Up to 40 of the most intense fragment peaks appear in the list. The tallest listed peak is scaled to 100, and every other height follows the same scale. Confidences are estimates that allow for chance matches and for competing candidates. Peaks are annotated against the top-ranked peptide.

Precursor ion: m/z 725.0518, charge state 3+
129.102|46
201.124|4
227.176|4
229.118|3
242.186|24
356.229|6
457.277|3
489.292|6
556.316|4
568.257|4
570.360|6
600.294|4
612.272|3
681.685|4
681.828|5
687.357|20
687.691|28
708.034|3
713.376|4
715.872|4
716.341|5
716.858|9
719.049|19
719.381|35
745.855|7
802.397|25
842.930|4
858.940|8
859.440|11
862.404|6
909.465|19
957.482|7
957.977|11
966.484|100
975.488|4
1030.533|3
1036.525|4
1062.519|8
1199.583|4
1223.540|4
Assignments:
* 489.292 = y3 +KWR
* 862.404 = y6 +EED
* 975.488 = y7 +I
* 1062.519 = y8 +S
* 1199.583 = y9 +H
* 600.294 = y9^2+
* 681.828 = y10^2+ +Y
* 745.855 = y11^2+ +Q
* 802.397 = y12^2+ +I
* 858.940 = y13^2+ +L
* 909.465 = y14^2+ +T
* 966.484 = y15^2+ +N
* 1030.533 = y16^2+ +K
* 687.357 = y16^3+
* 242.186 = b2 +LK
* 356.229 = b3 +N
* 457.277 = b4 +T
* 570.360 = b5 +L
* 556.316 = b9^2+
* 842.930 = b14^2+
* 716.341 = y5-NH3
* 957.482 = y7-H2O
* 957.977 = y15-NH3^2+
* 719.049 = prec-H2O^3+
* 719.381 = prec-NH3^3+
* 201.124 = internal SI
* 227.176 = internal LI
* 687.691 = y16^3+ isotope
* 859.440 = y13^2+ isotope
Best hit: LKNTLIQYHSIEEDKWR (confidence 0.99)
Modifications: none
Formula: C98H153N27O29
Calculated monoisotopic mass: 2172.1328 Da
Share of listed intensity explained: 82%
Backbone bonds with an ion: 12 of 16

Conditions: Sample details: run type: standard. Tandem mass spectra were obtained by HCD. No biological sample was used; the peptides were synthesised.